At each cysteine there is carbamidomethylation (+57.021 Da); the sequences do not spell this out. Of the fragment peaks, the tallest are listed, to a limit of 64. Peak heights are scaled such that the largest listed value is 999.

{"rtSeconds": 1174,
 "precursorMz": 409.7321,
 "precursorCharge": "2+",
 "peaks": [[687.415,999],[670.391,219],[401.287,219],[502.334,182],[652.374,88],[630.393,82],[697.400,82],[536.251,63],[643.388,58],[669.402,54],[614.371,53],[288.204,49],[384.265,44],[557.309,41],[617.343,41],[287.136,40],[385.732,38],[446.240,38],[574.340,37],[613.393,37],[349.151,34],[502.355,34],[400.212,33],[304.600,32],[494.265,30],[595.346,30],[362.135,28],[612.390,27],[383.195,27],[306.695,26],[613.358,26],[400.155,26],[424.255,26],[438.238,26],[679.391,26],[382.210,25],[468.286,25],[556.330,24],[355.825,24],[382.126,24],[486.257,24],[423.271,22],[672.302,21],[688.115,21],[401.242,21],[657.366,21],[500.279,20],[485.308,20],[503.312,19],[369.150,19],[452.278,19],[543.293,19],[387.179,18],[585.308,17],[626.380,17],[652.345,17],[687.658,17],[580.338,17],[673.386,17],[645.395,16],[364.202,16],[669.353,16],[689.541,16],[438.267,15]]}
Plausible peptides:
  MGQTLIR	99%
Mods: none
Elemental formula: C34H63N11O10S
Precursor error: +2.0 ppm
Share of listed intensity explained: 56%
Taxon: Brucella abortus
Observed mass: 817.450 Da
Ion assignments:
| m/z | ion |
|---|---|
| 287.136 | internal GQT |
| 288.204 | y2 |
| 306.695 | y5-H2O^2 |
| 384.265 | y3-NH3 |
| 401.287 | y3 |
| 485.308 | y4-NH3 |
| 502.334 | y4 |
| 630.393 | y5 |
| 669.402 | y6-H2O |
| 670.391 | y6-NH3 |
| 687.415 | y6 |

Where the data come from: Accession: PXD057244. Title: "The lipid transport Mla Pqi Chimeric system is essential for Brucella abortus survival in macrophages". Sample origin: Brucella abortus. Sample conditions: material: cell lysate; extract: Strep-tag affinity pull-down of MpcA (MagStrep XT beads). Digestion: trypsin. Instrument | timsTOF Pro.